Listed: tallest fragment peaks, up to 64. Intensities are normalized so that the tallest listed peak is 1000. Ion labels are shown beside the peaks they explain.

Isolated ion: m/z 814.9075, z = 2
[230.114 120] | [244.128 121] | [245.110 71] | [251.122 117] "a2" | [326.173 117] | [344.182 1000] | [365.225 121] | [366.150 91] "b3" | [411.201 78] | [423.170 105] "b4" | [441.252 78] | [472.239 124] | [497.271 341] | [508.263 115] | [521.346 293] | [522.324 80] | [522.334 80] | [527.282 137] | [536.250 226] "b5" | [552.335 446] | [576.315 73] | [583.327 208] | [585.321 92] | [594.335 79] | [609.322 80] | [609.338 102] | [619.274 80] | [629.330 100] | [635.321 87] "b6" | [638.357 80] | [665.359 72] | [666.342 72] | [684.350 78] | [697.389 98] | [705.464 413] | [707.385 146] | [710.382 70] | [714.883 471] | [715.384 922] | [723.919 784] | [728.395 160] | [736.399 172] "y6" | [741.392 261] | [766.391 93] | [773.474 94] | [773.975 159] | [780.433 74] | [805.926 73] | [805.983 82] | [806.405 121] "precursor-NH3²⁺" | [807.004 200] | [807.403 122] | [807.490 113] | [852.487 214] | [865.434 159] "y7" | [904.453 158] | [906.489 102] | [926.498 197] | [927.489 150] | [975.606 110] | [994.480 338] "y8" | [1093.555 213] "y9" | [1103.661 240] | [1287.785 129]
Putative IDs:
1) MFSGIVEEYAEVVR, fairly high, 90%
Modified residues: none; Elemental formula: C73H113N17O23S; Precursor mass error: +5.4 ppm; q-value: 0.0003; Residues the ladder does not order: M1-S3, Y9-R14

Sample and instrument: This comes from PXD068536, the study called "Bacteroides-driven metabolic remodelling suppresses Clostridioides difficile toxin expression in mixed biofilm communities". The sample is from Phocaeicola dorei CL02T00C15. Recorded for this sample: strain: CL02T00C15; medium: SAB+ broth. The proteins underwent trypsin digestion. The mass spectrometer was timsTOF Pro.